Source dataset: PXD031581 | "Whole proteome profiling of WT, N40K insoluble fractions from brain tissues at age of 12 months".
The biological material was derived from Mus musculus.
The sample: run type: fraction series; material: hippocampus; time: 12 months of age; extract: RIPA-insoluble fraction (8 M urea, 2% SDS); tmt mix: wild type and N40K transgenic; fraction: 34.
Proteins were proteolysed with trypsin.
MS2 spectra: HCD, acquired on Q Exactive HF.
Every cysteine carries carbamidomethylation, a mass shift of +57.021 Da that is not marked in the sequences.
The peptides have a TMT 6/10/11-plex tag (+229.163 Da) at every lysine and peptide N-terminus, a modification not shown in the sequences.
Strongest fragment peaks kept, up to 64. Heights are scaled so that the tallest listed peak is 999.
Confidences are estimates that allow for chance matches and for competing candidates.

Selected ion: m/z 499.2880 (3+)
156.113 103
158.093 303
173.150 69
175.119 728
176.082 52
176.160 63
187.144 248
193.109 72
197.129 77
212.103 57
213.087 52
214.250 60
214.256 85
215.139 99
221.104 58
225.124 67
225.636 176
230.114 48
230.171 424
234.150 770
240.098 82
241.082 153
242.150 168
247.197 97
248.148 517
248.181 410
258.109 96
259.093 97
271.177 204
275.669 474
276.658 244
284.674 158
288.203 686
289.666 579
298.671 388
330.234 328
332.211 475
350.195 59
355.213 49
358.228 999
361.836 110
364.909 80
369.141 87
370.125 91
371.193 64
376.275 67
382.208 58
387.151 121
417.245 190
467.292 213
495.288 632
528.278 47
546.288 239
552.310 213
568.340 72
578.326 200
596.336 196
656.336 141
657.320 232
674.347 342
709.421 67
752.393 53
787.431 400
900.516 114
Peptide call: QHTLLQEELR (prob. 0.99)
Modified residues: only the fixed ones | Elemental formula: C62[13C]4H111N18[15N]O20 | Calculated monoisotopic mass: 1494.8357 Da | Error: +4.3 ppm | Explained intensity: 69% | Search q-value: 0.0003 | Source protein: Rho guanine nucleotide exchange factor 2 (Arhgef2, Q60875) | Taxon: Mus musculus | Residues whose order the peaks leave open: none
Assignments: 358.228 -> b(1); 175.119 -> y(1); 288.203 -> y(2); 495.288 -> b(2); 289.666 -> b(3)-H2O^2+; 248.148 -> b(2)^2+; 230.171 -> whole tag; 787.431 -> y(6); 298.671 -> b(3)^2+; 674.347 -> y(5); 330.234 -> a(1); 158.093 -> y(1)-NH3; 187.144 -> TL-CO internal; 546.288 -> y(4); 657.320 -> y(5)-NH3; 467.292 -> a(2); 271.177 -> y(2)-NH3; 578.326 -> b(3)-H2O; 596.336 -> b(3); 417.245 -> y(3); 242.150 -> LQ internal; 241.082 -> EE-H2O internal; 656.336 -> y(5)-H2O; 387.151 -> QEE internal; 900.516 -> y(7); 215.139 -> TL internal; 259.093 -> EE internal; 258.109 -> QE internal; 369.141 -> QEE-H2O internal; 240.098 -> QE-H2O internal; 197.129 -> TL-H2O internal; 568.340 -> a(3); 709.421 -> b(4); 371.193 -> LQE internal; 355.213 -> b(4)^2+; 230.114 -> QE-CO internal; 528.278 -> y(4)-H2O